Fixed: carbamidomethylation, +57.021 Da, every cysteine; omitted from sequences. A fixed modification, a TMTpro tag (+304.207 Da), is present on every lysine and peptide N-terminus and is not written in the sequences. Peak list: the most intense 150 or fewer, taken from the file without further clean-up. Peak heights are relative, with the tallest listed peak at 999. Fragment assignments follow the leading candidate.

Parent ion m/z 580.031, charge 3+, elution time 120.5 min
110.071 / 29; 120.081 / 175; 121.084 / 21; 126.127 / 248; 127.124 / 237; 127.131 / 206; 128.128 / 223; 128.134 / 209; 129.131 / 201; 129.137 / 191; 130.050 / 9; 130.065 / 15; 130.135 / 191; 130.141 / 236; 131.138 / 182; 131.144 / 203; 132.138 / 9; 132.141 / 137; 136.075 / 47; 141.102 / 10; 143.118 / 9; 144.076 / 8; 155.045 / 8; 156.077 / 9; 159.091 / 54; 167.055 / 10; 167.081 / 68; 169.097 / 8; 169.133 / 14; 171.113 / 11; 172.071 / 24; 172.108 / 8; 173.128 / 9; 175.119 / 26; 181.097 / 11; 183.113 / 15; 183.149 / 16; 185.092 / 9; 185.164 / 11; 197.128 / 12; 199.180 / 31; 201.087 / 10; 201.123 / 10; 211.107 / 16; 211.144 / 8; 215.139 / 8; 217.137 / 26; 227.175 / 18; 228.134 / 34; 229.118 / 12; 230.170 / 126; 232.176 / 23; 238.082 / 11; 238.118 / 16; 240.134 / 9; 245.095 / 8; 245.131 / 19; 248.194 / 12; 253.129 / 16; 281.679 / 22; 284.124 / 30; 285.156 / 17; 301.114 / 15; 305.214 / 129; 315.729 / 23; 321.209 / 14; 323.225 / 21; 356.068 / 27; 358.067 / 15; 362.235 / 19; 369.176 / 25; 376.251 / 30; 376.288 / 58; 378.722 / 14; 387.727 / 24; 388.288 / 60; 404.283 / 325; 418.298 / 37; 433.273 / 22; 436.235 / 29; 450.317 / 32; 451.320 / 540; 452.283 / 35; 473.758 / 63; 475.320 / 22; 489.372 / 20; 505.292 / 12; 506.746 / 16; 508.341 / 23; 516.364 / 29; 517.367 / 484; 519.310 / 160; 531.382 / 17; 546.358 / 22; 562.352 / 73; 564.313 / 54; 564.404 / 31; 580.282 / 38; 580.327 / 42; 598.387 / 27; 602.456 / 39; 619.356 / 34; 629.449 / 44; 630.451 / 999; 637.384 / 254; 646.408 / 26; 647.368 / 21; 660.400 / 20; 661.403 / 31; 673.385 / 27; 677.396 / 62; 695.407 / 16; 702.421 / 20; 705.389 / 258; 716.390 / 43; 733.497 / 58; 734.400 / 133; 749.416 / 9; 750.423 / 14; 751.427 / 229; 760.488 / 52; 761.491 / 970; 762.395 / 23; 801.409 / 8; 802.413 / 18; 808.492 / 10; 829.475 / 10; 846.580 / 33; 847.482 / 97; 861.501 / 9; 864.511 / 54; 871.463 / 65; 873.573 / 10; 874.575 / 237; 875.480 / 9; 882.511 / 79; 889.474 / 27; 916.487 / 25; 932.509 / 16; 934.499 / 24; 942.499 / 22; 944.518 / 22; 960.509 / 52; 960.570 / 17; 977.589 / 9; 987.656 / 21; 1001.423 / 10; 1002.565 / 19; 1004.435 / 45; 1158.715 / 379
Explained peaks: 451.32 (y1 +K) | 637.38 (y3 +GE) | 751.43 (y4 +N) | 864.51 (y5 +L) | 977.59 (y6 +I) | 404.28 (b1 +V) | 517.37 (b2 +I) | 630.45 (b3 +I) | 761.49 (b4 +M) | 874.58 (b5 +I) | 987.66 (b6 +L) | 1158.72 (b8 +NG) | 562.35 (y2-H2O) | 281.68 (y2-H2O++) | 734.40 (y4-NH3) | 847.48 (y5-NH3) | 960.57 (y6-NH3) | 376.29 (a1) | 489.37 (a2) | 602.46 (a3) | 733.50 (a4) | 846.58 (a5) | 144.08 (internal NG-CO) | 172.07 (internal NG) | 199.18 (internal II-CO) | 217.14 (internal IM-CO) | 227.18 (internal II) | 228.13 (internal LN) | 245.13 (internal IM) | 285.16 (internal LNG) | 301.11 (internal NGE) | 305.21 (cleaved tag) | 126.13 (reporter) | 127.12 (reporter) | 127.13 (reporter) | 128.13 (reporter) | 128.13 (reporter) | 129.13 (reporter) | 129.14 (reporter) | 130.14 (reporter) | 130.14 (reporter) | 131.14 (reporter) | 131.14 (reporter) | 132.14 (reporter) | 132.14 (reporter)
Suggested sequence: VIIMILNGEK
Match probability: 0.99
Mods: only the fixed ones
Formula: C67[13C]14H142N14[15N]4O20S
Theoretical neutral mass: 1737.0720 Da
Intensity explained: 72%
Backbone bonds with an ion: 9 of 9
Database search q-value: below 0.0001
Protein: Coatomer subunit beta (Copb1, Q9JIF7)
Residues: 45-54
Protein's organism: Mus musculus
Neutral mass: 1737.071 Da

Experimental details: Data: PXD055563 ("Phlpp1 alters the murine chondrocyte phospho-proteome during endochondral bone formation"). This sample is of Mus musculus origin. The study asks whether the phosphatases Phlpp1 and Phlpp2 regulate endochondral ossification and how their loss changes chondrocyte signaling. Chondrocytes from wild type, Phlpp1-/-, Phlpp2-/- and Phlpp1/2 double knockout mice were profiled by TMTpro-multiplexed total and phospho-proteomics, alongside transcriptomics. Sample conditions: material: chondrocytes; extract: total protein (unenriched); fraction: 06. enzyme=trypsin. The instrument was Orbitrap Fusion Lumos.